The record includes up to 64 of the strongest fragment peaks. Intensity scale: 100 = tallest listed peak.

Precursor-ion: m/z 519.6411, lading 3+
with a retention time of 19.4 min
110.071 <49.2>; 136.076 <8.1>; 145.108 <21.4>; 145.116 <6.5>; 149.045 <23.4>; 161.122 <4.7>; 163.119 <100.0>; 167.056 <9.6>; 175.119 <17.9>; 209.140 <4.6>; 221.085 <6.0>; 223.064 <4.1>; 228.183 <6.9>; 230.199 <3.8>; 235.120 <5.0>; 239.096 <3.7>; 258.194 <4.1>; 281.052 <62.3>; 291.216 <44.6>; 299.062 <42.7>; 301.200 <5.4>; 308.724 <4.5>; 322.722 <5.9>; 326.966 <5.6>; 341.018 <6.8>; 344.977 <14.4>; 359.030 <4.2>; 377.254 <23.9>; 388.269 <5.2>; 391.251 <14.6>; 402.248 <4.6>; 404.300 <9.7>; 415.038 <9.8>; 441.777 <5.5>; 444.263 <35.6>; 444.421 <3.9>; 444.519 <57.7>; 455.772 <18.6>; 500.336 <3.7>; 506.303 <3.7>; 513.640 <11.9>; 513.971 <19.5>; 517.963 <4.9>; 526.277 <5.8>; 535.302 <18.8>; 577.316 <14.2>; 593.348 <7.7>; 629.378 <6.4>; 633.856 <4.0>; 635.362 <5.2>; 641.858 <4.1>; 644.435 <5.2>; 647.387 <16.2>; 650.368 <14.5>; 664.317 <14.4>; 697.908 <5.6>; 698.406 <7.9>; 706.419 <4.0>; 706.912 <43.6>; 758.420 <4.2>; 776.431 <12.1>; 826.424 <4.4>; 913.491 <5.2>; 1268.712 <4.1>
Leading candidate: [+144.1021]-LNK[+144.1021]HEENLK[+144.1021] (99%)
Formula: C60[13C]9H117N18[15N]3O19; Theoretical neutral mass: 1555.9048 Da; Backbone bonds with an ion: 7 of 8; Organism: Homo sapiens; Precursor neutral mass: 1555.901 Da; Order not shown by the fragments: E6-N7
Labelled peaks: 110.071 (Imm-H), 230.199 (a1), 258.194 (b1), 291.216 (y1), 322.722 (b3 2+), 391.251 (b4 2+), 404.300 (y2), 455.772 (b5 2+), 500.336 (y3-H2O), 513.640 (prec-H2O 3+), 513.971 (prec-NH3 3+), 577.316 (b7 2+), 593.348 (y7 2+), 629.378 (y4-H2O), 633.856 (b8 2+), 641.858 (y8-NH3 2+), 644.435 (b3), 647.387 (y4), 650.368 (y8 2+), 758.420 (y5-H2O), 776.431 (y5), 913.491 (y6)

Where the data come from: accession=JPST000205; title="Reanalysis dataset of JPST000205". The sample was obtained from Homo sapiens. Experimental condition: strain: HCT116; material: cells; health: colorectal cancer; itraq mix: metastatic clone (116, 117) vs non-metastatic parent clone (114, 115). Cleavage enzyme: trypsin. The mass spectrometer used for acquisition was LTQ Orbitrap Velos.